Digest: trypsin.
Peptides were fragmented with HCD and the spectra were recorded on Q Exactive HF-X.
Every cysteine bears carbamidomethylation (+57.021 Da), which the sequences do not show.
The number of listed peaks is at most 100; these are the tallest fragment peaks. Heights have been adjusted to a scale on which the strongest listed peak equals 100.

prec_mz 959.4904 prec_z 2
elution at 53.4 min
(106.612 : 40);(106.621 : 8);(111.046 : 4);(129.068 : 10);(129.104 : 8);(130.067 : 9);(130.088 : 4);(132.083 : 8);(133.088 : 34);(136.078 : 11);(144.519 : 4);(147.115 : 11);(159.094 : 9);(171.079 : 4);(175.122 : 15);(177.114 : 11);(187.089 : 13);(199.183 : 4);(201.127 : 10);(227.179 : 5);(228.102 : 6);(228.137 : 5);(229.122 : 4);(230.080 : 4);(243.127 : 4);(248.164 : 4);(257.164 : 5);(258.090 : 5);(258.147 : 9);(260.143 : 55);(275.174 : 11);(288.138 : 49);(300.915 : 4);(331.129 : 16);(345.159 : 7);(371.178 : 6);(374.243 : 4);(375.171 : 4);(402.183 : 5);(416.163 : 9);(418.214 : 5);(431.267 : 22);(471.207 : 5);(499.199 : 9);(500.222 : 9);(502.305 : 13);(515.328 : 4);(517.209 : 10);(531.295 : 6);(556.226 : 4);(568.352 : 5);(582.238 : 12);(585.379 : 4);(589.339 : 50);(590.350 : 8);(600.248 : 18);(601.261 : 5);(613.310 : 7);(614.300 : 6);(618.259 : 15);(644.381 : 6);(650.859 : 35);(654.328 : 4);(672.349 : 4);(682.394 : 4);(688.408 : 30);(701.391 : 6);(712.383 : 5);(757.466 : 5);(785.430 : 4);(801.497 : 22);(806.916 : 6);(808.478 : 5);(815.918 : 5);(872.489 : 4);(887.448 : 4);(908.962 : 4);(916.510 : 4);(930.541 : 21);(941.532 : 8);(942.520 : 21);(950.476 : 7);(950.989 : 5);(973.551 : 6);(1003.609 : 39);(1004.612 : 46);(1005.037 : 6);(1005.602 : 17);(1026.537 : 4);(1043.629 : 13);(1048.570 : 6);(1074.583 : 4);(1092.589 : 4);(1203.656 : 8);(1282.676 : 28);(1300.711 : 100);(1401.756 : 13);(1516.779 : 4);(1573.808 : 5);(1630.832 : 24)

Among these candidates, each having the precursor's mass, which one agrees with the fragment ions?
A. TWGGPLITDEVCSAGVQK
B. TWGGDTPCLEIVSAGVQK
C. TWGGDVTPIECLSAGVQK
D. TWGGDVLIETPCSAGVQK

Which one? B, TWGGDTPCLEIVSAGVQK.

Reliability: very strong, 99%
Fragment assignments: internal-AG = 129.068, y1-H2O = 129.104, y1-NH3 = 130.088, y1 = 147.115, imm(W) = 159.094, internal-VQ = 228.137, internal-GGD = 230.080, y2-H2O = 257.164, y2-NH3 = 258.147, a2 = 260.143, y2 = 275.174, b2 = 288.138, internal-GGDT = 331.129, b3 = 345.159, internal-PCL = 371.178, y3 = 374.243, b4 = 402.183, internal-WGGD = 416.163, y4 = 431.267, b5-H2O = 499.199, internal-PCLE = 500.222, y5 = 502.305, b5 = 517.209, y6 = 589.339, b6-H2O = 600.248, internal-PCLEI = 613.310, b6 = 618.259, y12++ = 650.859, y7 = 688.408, internal-PCLEIV = 712.383, y8 = 801.497, y16-H2O++ = 806.916, y16++ = 815.918, y17++ = 908.962, y9 = 930.541, prec-H2O++ = 950.476, y10 = 1043.629, y11 = 1203.656, y12 = 1300.711, y13 = 1401.756, y14 = 1516.779, y15 = 1573.808, y16 = 1630.832